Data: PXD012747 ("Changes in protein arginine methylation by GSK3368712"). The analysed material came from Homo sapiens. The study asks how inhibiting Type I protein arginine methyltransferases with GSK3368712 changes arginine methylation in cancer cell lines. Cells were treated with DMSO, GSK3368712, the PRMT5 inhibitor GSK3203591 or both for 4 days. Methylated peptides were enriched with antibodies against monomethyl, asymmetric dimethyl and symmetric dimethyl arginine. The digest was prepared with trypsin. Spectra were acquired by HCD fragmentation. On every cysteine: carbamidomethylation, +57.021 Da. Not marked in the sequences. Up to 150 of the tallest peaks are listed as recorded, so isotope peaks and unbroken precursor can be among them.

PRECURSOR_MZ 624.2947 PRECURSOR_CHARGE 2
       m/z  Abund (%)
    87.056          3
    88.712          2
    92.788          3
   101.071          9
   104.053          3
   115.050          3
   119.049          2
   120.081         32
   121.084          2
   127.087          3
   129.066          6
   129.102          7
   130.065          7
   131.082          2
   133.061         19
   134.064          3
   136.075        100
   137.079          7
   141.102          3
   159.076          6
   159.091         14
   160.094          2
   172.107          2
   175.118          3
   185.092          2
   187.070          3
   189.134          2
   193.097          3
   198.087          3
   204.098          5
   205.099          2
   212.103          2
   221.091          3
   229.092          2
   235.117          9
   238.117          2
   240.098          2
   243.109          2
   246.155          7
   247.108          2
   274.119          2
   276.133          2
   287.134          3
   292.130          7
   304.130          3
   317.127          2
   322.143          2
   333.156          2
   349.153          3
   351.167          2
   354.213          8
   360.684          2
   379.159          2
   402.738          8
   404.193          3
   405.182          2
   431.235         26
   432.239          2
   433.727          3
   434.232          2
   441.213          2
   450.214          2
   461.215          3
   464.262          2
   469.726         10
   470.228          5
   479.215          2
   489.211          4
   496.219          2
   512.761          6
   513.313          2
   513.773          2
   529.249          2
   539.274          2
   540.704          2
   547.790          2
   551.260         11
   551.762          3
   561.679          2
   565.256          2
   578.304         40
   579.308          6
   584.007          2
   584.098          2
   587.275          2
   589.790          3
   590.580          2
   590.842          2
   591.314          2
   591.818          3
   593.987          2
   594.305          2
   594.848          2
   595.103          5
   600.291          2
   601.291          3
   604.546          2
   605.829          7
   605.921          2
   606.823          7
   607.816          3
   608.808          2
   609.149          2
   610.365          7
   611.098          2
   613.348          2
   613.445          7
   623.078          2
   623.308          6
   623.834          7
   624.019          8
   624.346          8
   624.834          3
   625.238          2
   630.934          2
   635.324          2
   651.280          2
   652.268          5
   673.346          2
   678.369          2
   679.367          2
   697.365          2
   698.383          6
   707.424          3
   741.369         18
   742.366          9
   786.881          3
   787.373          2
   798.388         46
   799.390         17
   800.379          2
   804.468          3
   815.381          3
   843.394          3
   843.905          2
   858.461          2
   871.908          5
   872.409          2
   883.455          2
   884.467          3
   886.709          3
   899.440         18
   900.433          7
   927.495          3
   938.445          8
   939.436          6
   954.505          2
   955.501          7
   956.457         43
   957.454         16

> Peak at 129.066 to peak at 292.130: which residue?
The match is tyrosine (Y): gap 163.064, residue mass 163.063.

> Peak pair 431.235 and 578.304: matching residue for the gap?
Measured gap 147.069 versus residue mass 147.068: a match to phenylalanine (F).

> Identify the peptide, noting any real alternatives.
GAYGTGYFGQGR[Methyl]
P(correct): 99%

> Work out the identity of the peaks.
a_2 (101.071), F immonium (120.081), F immonium+i (121.084), b_2 (129.066), internal-GT-CO (131.082), Y immonium (136.075), Y immonium+i (137.079), internal-GT (159.076), y_1-NH3 (172.107), y_1 (189.134), internal-YG-CO (193.097), internal-FG (205.099), internal-YG (221.091), internal-GQG (243.109), y_2 (246.155), b_3-H2O (274.119), b_3 (292.130), internal-FGQ (333.156), b_4 (349.153), internal-YGTG (379.159), y_4 (431.235), y_4+i (432.239), y_8-H2O(2+) (441.213), y_8(2+) (450.214), y_9-H2O(2+) (469.726), y_9-H2O(2+)+i (470.228), b_6-H2O (489.211), internal-YFGQ (496.219), y_10-H2O(2+) (551.260), y_10-H2O(2+)+i (551.762), y_5 (578.304), y_5+i (579.308), y_11-NH3(2+) (587.275), b_7-H2O (652.268), y_6 (741.369), y_6+i (742.366), y_7 (798.388), y_7+i (799.390), y_8 (899.440), y_9-H2O (938.445), y_9-NH3 (939.436), y_9 (956.457), y_9+i (957.454)

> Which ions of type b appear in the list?
b2, b3 and b4.

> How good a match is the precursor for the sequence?
Taking 624.2938 as the calculated m/z, the error equals +1.4 ppm.

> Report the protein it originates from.
ATP-dependent RNA helicase A (DHX9, Q08211), residues 1254 to 1265.

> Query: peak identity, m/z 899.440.
m/z 899.440 is y_8: the last 8 residues (TGYFGQGR), charge 1+.